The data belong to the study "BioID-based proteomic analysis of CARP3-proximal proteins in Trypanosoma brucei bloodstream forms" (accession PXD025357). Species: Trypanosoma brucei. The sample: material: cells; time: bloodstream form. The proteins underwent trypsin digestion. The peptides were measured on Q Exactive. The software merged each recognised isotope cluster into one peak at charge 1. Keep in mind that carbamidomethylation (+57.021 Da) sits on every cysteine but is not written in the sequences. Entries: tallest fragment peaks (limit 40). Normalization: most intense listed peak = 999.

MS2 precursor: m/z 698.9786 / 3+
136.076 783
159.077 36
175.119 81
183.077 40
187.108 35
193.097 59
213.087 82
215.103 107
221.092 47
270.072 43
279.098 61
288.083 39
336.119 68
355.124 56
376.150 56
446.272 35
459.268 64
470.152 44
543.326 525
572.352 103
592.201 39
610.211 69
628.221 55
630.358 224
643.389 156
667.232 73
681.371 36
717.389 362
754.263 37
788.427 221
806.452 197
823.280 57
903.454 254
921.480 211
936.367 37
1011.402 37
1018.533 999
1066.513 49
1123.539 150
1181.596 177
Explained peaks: 136.076 imm(Y) | 159.077 int(GT) | 175.119 y1 | 183.077 b2 | 193.097 int(GY-CO) | 221.092 int(GY) | 279.098 int(YD) | 288.083 int(GDD) | 336.119 int(GYD) | 355.124 b4 | 446.272 y4 | 470.152 b5 | 543.326 y5 | 610.211 b7-H2O | 628.221 b7 | 630.358 y6 | 667.232 b8-H2O | 717.389 y7 | 754.263 b9-H2O | 788.427 y8 | 903.454 y9 | 1011.402 b12-H2O | 1066.513 y10 | 1123.539 y11
Peptide call: [Gln->pyro-Glu]-QAGDDGTGSSLGYDASSPASLR - near certain
Modifications: cyclisation to pyroglutamate on the N-terminus | Elemental formula: C85H131N25O37 | Monoisotopic mass: 2093.9138 Da | Intensity explained: 59% | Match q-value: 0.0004 | Organism: Trypanosoma brucei | Order not fixed by the main ion series: Q1-A2, G3-D4, G6-T7, G8-L11, A19-L21